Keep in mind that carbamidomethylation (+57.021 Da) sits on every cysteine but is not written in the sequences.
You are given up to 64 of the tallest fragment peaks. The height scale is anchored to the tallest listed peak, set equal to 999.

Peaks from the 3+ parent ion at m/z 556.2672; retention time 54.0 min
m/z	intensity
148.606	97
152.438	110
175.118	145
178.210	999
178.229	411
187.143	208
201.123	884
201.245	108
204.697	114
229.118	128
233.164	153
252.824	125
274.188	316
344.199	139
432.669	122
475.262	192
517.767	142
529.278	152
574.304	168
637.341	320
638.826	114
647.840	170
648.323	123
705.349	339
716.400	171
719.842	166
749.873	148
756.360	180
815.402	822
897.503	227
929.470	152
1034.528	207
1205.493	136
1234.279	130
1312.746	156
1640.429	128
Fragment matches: 201.123 is a2; 815.402 is y7; 274.188 is y2; 475.262 is y4; 719.842 is y11++; 529.278 is y8++; 175.118 is y1; 229.118 is b2
Best hit: DLFSM[+15.9949]K[+114.0429]PDQSNVR, confident
PTMs: oxidation on M5 and a diglycine remnant of ubiquitin on K6
Chemical formula: C69H111N21O25S
Calculated mass: 1665.7781 Da
Mass error: +1.0 ppm
Bond coverage: 6 of 12
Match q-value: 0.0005
Protein match: Solute carrier family 12 member 7 (SLC12A7, Q9Y666)
Location: 1003-1015
Order taken from the database: D1-L2, F3-M5, P7-Q9, S10-N11

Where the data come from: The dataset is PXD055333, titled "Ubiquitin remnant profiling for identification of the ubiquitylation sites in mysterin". The sample under study is from Homo sapiens. Sample details: strain: HEK293T; material: cells; genotype: mysterin wild type overexpression; extract: K-ε-GG ubiquitin remnant peptide enrichment. Digestion enzyme: trypsin. Instrument: Orbitrap Fusion Lumos, HCD.